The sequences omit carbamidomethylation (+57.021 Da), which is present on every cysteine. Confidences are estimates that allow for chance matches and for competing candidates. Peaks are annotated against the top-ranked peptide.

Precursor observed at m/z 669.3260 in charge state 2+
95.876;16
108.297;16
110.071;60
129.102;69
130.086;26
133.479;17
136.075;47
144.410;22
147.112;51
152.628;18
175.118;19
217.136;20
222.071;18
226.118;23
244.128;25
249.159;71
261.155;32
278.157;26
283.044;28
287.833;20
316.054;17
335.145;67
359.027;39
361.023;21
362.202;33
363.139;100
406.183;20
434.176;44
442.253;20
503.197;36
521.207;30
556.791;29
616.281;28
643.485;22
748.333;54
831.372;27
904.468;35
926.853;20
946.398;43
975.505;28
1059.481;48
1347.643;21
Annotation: 110.071 is imm(H), 129.102 is y1-H2O, 130.086 is y1-NH3, 147.112 is y1, 244.128 is y2-NH3, 261.155 is y2, 335.145 is a4, 362.202 is y3, 363.139 is b4, 406.183 is a5, 434.176 is b5, 503.197 is b6-H2O, 521.207 is b6, 556.791 is y10^2, 616.281 is b7-H2O, 748.333 is b8, 904.468 is y8, 975.505 is y9, 1059.481 is b11-H2O
Candidate: AN[-17.0265]GHASINIDTNK
Match probability: 70%

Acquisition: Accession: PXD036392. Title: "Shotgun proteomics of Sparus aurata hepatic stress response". The sample originates from Sparus aurata. Sample details: material: liver; trial: overcrowding; time: 54 days. Digestion enzyme: trypsin. Source instrument: Q Exactive.